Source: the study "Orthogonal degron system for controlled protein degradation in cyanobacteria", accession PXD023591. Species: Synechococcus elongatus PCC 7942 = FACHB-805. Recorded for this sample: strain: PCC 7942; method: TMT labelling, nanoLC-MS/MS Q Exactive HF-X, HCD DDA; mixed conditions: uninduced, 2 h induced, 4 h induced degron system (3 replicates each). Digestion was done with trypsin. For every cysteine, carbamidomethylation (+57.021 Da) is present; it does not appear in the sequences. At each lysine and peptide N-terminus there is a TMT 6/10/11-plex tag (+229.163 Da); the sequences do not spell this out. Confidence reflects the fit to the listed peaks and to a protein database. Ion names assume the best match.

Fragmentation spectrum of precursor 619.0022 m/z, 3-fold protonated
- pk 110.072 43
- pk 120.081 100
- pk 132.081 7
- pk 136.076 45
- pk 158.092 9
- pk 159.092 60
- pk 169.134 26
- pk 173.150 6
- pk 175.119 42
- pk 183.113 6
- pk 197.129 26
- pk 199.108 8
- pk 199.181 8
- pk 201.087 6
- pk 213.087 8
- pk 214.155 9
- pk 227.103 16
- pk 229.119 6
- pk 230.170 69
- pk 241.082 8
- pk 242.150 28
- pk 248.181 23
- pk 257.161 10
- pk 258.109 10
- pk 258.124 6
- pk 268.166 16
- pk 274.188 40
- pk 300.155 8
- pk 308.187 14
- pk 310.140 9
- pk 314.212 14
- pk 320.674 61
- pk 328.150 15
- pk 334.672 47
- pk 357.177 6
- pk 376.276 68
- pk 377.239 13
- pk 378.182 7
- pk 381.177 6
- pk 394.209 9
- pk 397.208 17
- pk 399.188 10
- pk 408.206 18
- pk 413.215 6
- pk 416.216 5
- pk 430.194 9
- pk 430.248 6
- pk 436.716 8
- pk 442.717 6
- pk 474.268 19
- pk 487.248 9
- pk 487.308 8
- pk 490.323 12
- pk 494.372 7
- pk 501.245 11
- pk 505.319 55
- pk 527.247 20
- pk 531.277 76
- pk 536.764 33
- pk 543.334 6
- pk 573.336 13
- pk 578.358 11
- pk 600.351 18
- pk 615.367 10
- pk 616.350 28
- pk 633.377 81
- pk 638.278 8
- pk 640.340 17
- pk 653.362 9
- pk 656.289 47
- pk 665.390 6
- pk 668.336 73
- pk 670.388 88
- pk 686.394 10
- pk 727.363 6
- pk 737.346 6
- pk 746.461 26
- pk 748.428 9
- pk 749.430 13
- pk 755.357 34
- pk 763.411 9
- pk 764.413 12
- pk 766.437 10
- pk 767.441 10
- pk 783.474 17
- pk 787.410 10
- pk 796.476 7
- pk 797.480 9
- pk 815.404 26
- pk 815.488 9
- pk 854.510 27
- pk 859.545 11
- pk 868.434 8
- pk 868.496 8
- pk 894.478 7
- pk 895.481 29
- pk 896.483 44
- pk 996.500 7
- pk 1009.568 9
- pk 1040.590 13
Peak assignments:
* 175.12 = y1
* 274.19 = y2
* 474.27 = y4
* 573.34 = y5
* 670.39 = y6
* 783.47 = y7
* 854.51 = y8
* 1040.59 = y9
* 531.28 = b2
* 668.34 = b3
* 334.67 = b3++
* 815.40 = b4
* 408.21 = b4++
* 501.25 = b5++
* 536.76 = b6++
* 158.09 = y1-NH3
* 257.16 = y2-NH3
* 653.36 = y6-NH3
* 640.34 = a3
* 787.41 = a4
* 268.17 = int. PVA
* 300.16 = int. VAE
* 397.21 = int. PVAE
* 110.07 = imm(H)
* 120.08 = imm(F)
* 159.09 = imm(W)
* 230.17 = tag ion
Likeliest peptide: WDHFWALPVAEVR
Match confidence: 0.99
Modifications: only the fixed ones | Elemental formula: C87[13C]4H128N21[15N]O20 | Intensity explained: 44% | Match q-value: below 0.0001 | Precursor neutral mass: 1853.985 Da